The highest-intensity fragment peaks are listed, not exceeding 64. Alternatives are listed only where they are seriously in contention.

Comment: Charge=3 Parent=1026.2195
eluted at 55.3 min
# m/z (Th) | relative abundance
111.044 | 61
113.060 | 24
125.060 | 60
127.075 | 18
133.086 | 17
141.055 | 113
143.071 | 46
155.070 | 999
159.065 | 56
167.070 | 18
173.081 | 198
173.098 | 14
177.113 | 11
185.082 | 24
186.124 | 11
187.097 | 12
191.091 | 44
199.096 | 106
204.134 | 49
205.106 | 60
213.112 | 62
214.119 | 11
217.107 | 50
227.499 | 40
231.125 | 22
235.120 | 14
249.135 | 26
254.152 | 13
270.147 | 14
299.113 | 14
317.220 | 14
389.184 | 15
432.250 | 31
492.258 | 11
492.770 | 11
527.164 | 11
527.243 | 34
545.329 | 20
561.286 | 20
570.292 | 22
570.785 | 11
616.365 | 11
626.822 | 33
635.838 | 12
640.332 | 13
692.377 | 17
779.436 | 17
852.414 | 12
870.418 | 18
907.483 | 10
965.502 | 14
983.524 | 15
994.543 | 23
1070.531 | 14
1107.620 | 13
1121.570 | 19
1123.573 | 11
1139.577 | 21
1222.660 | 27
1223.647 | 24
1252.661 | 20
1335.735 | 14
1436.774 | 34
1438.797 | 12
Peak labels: 204.134 = y2 +GK; 317.220 = y3 +I; 432.250 = y4 +D; 545.329 = y5 +L; 616.365 = y6 +A; 779.436 = y7 +Y; 907.483 = y8 +Q; 1107.620 = y10 +LS; 1335.735 = y12 +LD; 1436.774 = y13 +T; 527.243 = b5; 640.332 = b6 +I; 870.418 = b8 +ET; 1070.531 = b10 +IS; 186.124 = y2-H2O; 852.414 = b8-H2O; 965.502 = b9-H2O; 1139.577 = b11-H2O; 1252.661 = b12-H2O
Top candidate: SPENVIETISSLLASVTLDLSQYALDIGK 90%
Modified residues: none; Molecular formula: C136H226N32O48; Calculated monoisotopic mass: 3075.6227 Da; Explained intensity: 13%; Protein match: Stalled ribosome sensor GCN1 (GCN1, A0A3Q1N191); Location: 287-315; Species: Bos taurus; Order not fixed by the main ion series: S1-V5, E7-T8, I9-S10, S11-V16, L18-D19, L20-S21, G28-K29

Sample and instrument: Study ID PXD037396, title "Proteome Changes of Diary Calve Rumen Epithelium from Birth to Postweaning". Sampled organism(s): Bos taurus. Recorded for this sample: strain: Holstein; material: rumen epithelium. Digestion: trypsin. MS2 spectra: HCD, acquired on Q Exactive HF.